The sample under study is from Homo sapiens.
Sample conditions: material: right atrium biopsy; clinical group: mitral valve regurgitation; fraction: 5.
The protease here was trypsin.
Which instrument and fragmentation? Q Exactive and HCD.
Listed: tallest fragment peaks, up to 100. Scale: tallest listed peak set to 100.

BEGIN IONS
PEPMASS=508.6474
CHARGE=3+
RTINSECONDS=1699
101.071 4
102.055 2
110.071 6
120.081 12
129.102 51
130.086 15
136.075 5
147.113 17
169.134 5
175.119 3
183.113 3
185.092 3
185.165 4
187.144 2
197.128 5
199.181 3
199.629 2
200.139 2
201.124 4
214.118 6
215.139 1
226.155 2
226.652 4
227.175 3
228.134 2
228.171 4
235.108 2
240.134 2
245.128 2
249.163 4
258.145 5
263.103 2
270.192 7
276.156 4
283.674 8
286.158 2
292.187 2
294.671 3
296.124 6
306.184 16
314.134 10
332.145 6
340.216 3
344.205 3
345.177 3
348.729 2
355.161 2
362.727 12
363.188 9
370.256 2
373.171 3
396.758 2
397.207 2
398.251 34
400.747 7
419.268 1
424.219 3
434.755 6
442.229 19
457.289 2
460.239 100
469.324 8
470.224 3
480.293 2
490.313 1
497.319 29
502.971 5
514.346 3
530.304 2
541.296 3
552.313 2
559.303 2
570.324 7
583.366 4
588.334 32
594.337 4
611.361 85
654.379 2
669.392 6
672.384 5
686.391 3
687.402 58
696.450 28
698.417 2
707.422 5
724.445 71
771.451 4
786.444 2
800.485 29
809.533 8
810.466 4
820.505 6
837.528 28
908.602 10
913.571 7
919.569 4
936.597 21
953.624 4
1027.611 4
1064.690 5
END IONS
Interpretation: RLQVNLLVKPSEK
Posterior probability: 0.99
Mods: none | Chemical formula: C68H122N20O19 | Precursor mass error: +0.6 ppm | Intensity explained: 85% | Bond coverage: 11 of 12 | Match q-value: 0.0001 | From protein: Platelet glycoprotein 4 (CD36, P16671) | Observed mass: 1522.920 Da | Residues the ladder does not order: R1-L2
Fragment ions: y1 at 147.11 | y2 at 276.16 | y3 at 363.19 | y4 at 460.24 | y5 at 588.33 | y5^2 at 294.67 | y6 at 687.40 | y6^2 at 344.21 | y7 at 800.49 | y7^2 at 400.75 | y8 at 913.57 | y8^2 at 457.29 | y9 at 1027.61 | b2 at 270.19 | b3 at 398.25 | b3^2 at 199.63 | b4 at 497.32 | b4^2 at 249.16 | b5 at 611.36 | b5^2 at 306.18 | b6 at 724.45 | b6^2 at 362.73 | b7 at 837.53 | b7^2 at 419.27 | b8 at 936.60 | b9 at 1064.69 | y1-H2O at 129.10 | y1-NH3 at 130.09 | y2-H2O at 258.15 | y3-H2O at 345.18 | y4-H2O at 442.23 | y5-H2O at 570.32 | y5-NH3^2 at 286.16 | y6-H2O at 669.39 | b4-NH3 at 480.29 | b5-NH3 at 594.34 | b6-NH3 at 707.42 | b7-NH3 at 820.51 | b8-NH3 at 919.57 | a3 at 370.26 | a4 at 469.32 | a5 at 583.37 | a6 at 696.45 | a7 at 809.53 | a8 at 908.60 | parent-NH3^3 at 502.97 | int PS at 185.09 | int LL-CO at 199.18 | int QV-CO at 200.14 | int VN at 214.12 | int KP at 226.16 | int LL at 227.18 | int QV at 228.13 | int VK at 228.17 | int PSE-H2O at 296.12 | int PSE at 314.13 | immonium Q at 101.07 | immonium E at 102.06